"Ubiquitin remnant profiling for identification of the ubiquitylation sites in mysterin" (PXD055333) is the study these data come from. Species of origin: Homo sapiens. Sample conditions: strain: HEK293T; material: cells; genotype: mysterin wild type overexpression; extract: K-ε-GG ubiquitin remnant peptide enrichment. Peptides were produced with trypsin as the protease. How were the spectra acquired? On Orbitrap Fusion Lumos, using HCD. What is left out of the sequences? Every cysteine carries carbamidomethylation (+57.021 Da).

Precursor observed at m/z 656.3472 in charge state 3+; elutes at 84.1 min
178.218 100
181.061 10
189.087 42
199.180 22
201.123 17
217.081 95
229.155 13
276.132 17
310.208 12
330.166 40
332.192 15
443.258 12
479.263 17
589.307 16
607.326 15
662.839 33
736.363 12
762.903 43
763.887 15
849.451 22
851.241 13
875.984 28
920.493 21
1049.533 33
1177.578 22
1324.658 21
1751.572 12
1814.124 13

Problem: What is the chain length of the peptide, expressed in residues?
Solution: Its length is 16 residues.

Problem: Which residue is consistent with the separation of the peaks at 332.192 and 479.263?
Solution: Taking the difference yields 147.071, in agreement with phenylalanine (F), residue mass 147.068.

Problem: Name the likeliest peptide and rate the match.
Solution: SELISIFQEAK[GG]QFGQK, probability 99%

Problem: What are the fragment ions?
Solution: b2 at 217.081 | y12++ at 762.903 | a2 at 189.087 | b3 at 330.166 | y10++ at 662.839 | y8 at 1049.533 | y14++ at 875.984 | y9 at 1177.578 | y6 at 849.451 | y10 at 1324.658 | y7 at 920.493 | int. FQ at 276.132 | y4 at 479.263 | int. IS at 201.123 | y9++ at 589.307 | y3 at 332.192 | y5 at 607.326 | b12-NH3++ at 736.363 | b4 at 443.258

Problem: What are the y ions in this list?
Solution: y3, y4, y5, y6, y7, y8, y9, y10, y12 and y14.

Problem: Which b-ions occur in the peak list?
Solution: b2, b3 and b4.

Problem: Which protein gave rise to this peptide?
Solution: Armadillo repeat-containing X-linked protein 5 (ARMCX5, Q6P1M9), residues 520 to 535.